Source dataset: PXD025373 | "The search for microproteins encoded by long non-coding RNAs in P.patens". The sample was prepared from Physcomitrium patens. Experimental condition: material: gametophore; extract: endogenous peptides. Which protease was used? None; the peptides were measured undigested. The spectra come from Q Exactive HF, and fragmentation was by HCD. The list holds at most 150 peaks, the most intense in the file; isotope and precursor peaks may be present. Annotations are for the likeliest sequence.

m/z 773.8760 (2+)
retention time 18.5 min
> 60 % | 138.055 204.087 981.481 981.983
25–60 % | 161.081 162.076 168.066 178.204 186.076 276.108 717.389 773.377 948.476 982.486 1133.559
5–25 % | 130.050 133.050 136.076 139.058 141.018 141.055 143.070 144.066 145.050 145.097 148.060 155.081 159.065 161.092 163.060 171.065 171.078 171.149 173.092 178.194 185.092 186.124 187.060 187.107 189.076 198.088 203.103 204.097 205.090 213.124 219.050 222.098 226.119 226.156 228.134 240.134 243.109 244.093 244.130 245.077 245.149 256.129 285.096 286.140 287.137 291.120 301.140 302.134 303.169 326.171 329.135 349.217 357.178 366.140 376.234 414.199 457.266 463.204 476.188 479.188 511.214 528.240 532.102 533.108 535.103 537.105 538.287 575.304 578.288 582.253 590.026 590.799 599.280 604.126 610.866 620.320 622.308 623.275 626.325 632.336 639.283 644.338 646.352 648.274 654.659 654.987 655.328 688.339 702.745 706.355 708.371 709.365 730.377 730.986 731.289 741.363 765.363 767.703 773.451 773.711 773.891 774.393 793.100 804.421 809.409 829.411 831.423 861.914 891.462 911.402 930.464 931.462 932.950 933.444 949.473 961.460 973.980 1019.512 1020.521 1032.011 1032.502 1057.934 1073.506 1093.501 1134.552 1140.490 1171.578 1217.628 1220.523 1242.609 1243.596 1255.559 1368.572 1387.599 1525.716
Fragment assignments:
y2 161.092
b3 286.140
y4-H2O 287.137
b4 414.199
b5-NH3 511.214
b5 528.240
b6-NH3 582.253
b6 599.280
y14-H2O^2+ 622.308
y7 632.336
prec-NH3^2+ 765.363
y9 804.421
y10 891.462
y11-H2O 930.464
y11-H2O isotope 931.462
y11 948.476
y11 isotope 949.473
y12 1019.512
y12 isotope 1020.521
y13 1133.559
b12 1171.578
b13 1242.609
y14-H2O 1243.596
Proposed sequence: DGLQNAGSTAKQAGSAA
Posterior probability: 99%
Runners-up: none
Monoisotopic mass: 1545.7383 Da | Mass error: -0.6 ppm | Intensity explained: 14% | Bonds covered: 10 of 16 | Observed mass: 1545.737 Da | Residues the ladder does not order: D1-L3, T9-A10, K11-Q12, G14-S15